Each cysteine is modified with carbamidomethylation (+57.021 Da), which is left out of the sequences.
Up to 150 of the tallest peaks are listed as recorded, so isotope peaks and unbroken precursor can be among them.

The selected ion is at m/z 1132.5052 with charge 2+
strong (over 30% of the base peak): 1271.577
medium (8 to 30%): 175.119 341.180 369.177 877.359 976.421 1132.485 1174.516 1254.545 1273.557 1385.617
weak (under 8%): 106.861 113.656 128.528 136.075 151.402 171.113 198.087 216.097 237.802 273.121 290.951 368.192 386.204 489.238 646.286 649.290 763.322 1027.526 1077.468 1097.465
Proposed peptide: QSGLYDSQNPPTVNNCAQDR
Chance of being right: 99%
Mods: only the fixed ones; Formula: C91H142N30O36S; Monoisotopic mass: 2262.9924 Da; Precursor error: +1.5 ppm; Matched intensity: 75%; Cleavages seen: 12 of 19; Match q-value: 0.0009
Labelled peaks: 136.075 [immonium Y]; 171.113 [int. GL]; 175.119 [y1]; 198.087 [b2-H2O]; 216.097 [b2]; 273.121 [b3]; 368.192 [b4-H2O]; 369.177 [b4-NH3]; 386.204 [b4]; 489.238 [y4]; 646.286 [b6-H2O]; 763.322 [y6]; 877.359 [y7]; 976.421 [y8]; 1077.468 [y9]; 1174.516 [y10]; 1254.545 [y11-NH3]; 1271.577 [y11]; 1385.617 [y12]

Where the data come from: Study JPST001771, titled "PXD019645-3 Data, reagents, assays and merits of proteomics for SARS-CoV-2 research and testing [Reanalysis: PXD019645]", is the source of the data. Cell lysates digested, peptides fractionated into many fractions (possibly stable isotope labelled), analysed by LC-MS/MS on an Orbitrap Fusion Lumos; reanalysed with MaxQuant. Experimental condition: material: cells. Proteins were subjected to digestion with trypsin. Mass spectrometer used: Orbitrap Fusion Lumos.